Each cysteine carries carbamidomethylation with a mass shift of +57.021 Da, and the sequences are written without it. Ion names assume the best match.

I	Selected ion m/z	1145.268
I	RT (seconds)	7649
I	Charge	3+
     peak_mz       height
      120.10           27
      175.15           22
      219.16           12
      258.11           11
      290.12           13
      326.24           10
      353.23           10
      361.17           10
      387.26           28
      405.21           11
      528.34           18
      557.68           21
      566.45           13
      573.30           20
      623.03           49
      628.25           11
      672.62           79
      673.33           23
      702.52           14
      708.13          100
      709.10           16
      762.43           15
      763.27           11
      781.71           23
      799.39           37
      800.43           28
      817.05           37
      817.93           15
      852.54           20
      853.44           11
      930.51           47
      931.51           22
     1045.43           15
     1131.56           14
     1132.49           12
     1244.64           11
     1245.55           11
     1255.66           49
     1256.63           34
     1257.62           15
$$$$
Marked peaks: immonium F 120.10, y1 175.15, y3 387.26, b5 528.34, b12++ 566.45, y5 573.30, b13++ 623.03, y11++ 628.25, b14++ 672.62, y6 702.52, b15++ 708.13, b7 762.43, y7 799.39, b17++ 817.05, b18++ 852.54, y8 or b9 930.51, y9 1045.43, b12 1131.56, b12 M+1 1132.49, b13 1244.64, y11 1255.66, y11 M+1 1256.63
Proposed peptide: FPIGISFPAGSGLVAFAAATGVM[+15.9949]PLDMPESVLVR
Confidence: 0.90
Other contenders: none close
Modified residues: oxidation on M23; Calculated monoisotopic mass: 3432.7826 Da; Matched intensity: 71%; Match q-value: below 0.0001; Precursor neutral mass: 3432.782 Da

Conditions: Experimental condition: organism: Salmonella enterica serovar Typhimurium; material: cells; medium: M9CA medium with glucose. Protease for the digest: trypsin. Data were collected on Orbitrap Fusion Lumos. Fragment masses are of low resolution, good to about 0.5 m/z.